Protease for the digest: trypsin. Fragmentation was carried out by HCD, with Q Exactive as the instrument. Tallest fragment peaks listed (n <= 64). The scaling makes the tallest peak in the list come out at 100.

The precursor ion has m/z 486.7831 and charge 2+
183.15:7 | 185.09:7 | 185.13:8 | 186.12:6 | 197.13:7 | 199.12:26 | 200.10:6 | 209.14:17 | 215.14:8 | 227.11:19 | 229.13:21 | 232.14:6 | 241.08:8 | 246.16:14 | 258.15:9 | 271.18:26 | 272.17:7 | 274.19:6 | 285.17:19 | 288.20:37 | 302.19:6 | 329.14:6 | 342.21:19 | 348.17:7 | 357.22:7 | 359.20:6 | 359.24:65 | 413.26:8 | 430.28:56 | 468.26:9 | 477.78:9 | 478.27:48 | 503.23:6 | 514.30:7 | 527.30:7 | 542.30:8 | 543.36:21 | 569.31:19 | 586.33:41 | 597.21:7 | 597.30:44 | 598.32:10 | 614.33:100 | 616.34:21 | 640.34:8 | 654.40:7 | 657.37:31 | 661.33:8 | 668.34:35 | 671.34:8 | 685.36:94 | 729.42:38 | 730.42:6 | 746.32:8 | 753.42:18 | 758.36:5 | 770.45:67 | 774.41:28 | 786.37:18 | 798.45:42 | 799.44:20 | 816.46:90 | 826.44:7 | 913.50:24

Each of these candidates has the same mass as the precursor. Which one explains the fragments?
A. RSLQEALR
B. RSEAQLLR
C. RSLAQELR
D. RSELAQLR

The answer is RSLQEALR, option A.

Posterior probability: 0.99
What each peak is: {"AL internal": 185.13, "b2-NH3": 227.11, "y2-NH3": 271.18, "y2": 288.20, "QEA internal": 329.14, "y3-NH3": 342.21, "b3": 357.22, "y3": 359.24, "b4-NH3": 468.26, "prec-H2O^2+": 477.78, "prec-NH3^2+": 478.27, "a5": 586.33, "b5-NH3": 597.30, "b5": 614.33, "y5": 616.34, "a6": 657.37, "b6-NH3": 668.34, "b6": 685.36, "y6": 729.42, "a7": 770.45, "b7": 798.45, "y7-NH3": 799.44, "y7": 816.46}